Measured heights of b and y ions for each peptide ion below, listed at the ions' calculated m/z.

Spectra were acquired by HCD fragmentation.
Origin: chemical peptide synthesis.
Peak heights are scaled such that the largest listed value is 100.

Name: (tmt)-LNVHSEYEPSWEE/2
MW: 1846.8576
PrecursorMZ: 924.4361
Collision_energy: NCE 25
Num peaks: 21
277.10 2 y2+
343.25 1 b1+
455.25 3 b6++
457.30 1 b2+
463.18 11 y3+
536.78 4 b7++
550.21 2 y4+
556.37 6 b3+
601.31 30 b8++
647.27 100 y5+
649.83 16 b9++
776.31 7 y6+
780.46 6 b5+
786.39 24 b11++
850.91 77 b12++
909.50 11 b6+
939.37 3 y7+
1072.56 15 b7+
1155.45 2 y9+
1201.61 71 b8+
1385.69 4 b10+

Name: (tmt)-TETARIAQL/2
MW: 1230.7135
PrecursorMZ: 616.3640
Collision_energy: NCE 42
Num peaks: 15
132.10 12 y1+
260.16 16 y2+
331.22 37 b1+
394.73 100 b5++
451.27 14 b6++
460.26 71 b2+
486.79 27 b7++
550.82 27 b8++
561.31 82 b3+
600.38 8 y5+
632.35 55 b4+
671.42 16 y6+
788.45 16 b5+
901.51 29 y8+
972.57 4 b7+

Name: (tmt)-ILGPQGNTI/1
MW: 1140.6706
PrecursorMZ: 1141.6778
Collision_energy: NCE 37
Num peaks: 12
233.15 1 y2+
343.25 100 b1+
456.34 55 b2+
513.36 40 b3+
610.41 2 b4+
629.33 7 y6+
686.35 3 y7+
738.47 11 b5+
795.49 4 b6+
799.43 1 y8+
909.54 7 b7+
1010.58 2 b8+

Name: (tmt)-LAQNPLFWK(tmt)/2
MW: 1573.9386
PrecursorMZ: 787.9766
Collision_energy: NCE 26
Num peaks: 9
343.25 33 b1+
376.28 33 y1+
542.35 33 b3+
562.36 33 y2+
656.39 67 b4+
919.56 100 y5+
1013.60 33 b7+
1033.60 33 y6+
1232.70 33 y8+

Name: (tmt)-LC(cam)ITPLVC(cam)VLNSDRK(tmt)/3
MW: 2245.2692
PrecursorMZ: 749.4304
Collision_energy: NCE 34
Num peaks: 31
266.69 100 y2++
324.21 2 y3++
343.25 42 b1+
367.72 5 y4++
376.28 14 y1+
424.74 3 y5++
481.29 5 y6++
503.28 25 b2+
530.82 5 y7++
532.38 10 y2+
610.83 5 y8++
616.37 18 b3+
647.40 2 y3+
660.37 6 y9++
717.42 46 b4+
734.44 8 y4+
765.44 39 y11++
815.96 20 y12++
848.48 6 y5+
872.50 9 y13++
927.55 11 b6+
936.01 3 b14++
952.52 25 y14++
961.56 5 y6+
1026.62 8 b7+
1060.63 2 y7+
1186.65 3 b8+
1220.66 5 y8+
1285.72 2 b9+
1319.73 1 y9+
1529.87 2 y11+

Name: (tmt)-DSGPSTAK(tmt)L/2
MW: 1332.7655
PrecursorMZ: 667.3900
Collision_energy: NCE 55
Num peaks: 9
132.10 4 y1+
345.20 100 b1+
432.23 42 b2+
489.25 31 b3+
489.36 6 y2+
560.40 3 y3+
586.30 5 b4+
673.34 10 b5+
774.38 3 b6+